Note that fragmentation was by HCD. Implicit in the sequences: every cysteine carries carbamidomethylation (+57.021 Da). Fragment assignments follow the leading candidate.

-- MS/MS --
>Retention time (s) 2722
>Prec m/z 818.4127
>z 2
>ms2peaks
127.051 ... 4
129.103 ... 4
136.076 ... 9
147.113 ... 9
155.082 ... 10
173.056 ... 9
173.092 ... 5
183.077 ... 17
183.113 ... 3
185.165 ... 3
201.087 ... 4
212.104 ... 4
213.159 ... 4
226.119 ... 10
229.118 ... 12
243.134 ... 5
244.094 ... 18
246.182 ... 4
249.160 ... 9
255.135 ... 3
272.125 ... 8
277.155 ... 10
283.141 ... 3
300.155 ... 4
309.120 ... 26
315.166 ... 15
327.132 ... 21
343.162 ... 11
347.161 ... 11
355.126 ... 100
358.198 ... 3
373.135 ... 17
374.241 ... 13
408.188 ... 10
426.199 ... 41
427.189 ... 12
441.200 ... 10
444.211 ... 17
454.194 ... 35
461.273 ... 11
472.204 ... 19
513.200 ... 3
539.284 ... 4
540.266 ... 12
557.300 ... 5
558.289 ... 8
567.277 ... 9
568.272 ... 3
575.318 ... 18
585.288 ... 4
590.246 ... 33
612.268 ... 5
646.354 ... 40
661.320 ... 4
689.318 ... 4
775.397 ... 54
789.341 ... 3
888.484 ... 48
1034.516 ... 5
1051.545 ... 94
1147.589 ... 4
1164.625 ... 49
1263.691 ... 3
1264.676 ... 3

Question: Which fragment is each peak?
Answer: [(147.113, "y1 +K"), (246.182, "y2 +V"), (374.241, "y4 +GA"), (461.273, "y5 +S"), (575.318, "y6 +N"), (646.354, "y7 +A"), (775.397, "y8 +E"), (888.484, "y9 +I"), (1051.545, "y10 +Y"), (1164.625, "y11 +I"), (1263.691, "y12 +V"), (201.087, "b2 +EA"), (373.135, "b4 +GD"), (472.204, "b5 +V"), (585.288, "b6 +I"), (129.103, "y1-H2O"), (557.300, "y6-H2O"), (558.289, "y6-NH3"), (1034.516, "y10-NH3"), (183.077, "b2-H2O"), (355.126, "b4-H2O"), (454.194, "b5-H2O"), (567.277, "b6-H2O"), (173.092, "a2"), (444.211, "a5"), (173.056, "int. GD"), (185.165, "int. VI-CO"), (213.159, "int. VI"), (243.134, "int. IE"), (244.094, "int. AGD"), (249.160, "int. IY-CO"), (272.125, "int. GDV"), (277.155, "int. IY"), (315.166, "int. SGAV"), (343.162, "int. AGDV"), (136.076, "immonium Y")]

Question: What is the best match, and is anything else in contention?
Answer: EAGDVIYIEANSGAVK
Chance of being right: 0.99

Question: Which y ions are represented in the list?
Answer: y1, y2, y4, y5, y6, y7, y8, y9, y10, y11 and y12.

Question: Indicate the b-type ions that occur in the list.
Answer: b2, b4, b5 and b6.

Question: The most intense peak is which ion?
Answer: At m/z 355.126: b4-H2O, corresponding to the first 4 residues (EAGD), charge 1+ after loss of water.